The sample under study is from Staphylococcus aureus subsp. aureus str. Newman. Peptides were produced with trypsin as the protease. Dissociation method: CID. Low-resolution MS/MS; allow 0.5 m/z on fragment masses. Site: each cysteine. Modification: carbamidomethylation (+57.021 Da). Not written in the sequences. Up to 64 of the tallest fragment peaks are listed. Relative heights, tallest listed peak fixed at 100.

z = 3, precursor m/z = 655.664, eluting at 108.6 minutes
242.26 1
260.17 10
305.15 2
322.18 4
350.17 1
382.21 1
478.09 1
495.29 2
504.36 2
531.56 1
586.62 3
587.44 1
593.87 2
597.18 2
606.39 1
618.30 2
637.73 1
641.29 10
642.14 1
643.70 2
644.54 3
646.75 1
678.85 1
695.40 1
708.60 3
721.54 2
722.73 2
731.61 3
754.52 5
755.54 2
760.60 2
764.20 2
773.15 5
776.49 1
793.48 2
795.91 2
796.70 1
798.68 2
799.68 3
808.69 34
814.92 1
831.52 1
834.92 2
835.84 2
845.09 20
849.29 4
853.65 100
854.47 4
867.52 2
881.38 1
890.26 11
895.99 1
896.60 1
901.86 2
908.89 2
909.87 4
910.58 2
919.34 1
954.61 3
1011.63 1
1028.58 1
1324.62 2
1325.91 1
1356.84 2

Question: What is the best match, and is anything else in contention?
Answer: {"WYAEKDFASLLHEDLK": "99%"}

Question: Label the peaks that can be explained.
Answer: [(260.17, "y2"), (322.18, "a2"), (641.29, "y5"), (642.14, "y5 13C"), (644.54, "y11^2+"), (708.60, "y12^2+"), (731.61, "b12^2+"), (754.52, "y6"), (755.54, "y6 13C"), (773.15, "y13^2+"), (799.68, "y14-H2O^2+"), (808.69, "y14^2+"), (853.65, "b14^2+"), (867.52, "y7"), (890.26, "y15^2+"), (909.87, "b15^2+"), (954.61, "y8")]

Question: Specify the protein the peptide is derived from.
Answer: Small ribosomal subunit protein uS3 (rpsC, A6QJ86), residues 22 to 37.

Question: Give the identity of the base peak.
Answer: m/z 853.65 represents b14^2+, namely the first 14 residues (WYAEKDFASLLHED), charge 2+.

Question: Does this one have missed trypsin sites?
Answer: Number missed: 1, directly after K5.

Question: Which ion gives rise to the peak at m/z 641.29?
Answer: The ion at m/z 641.29 is y5, corresponding to the last 5 residues (HEDLK), charge 1+.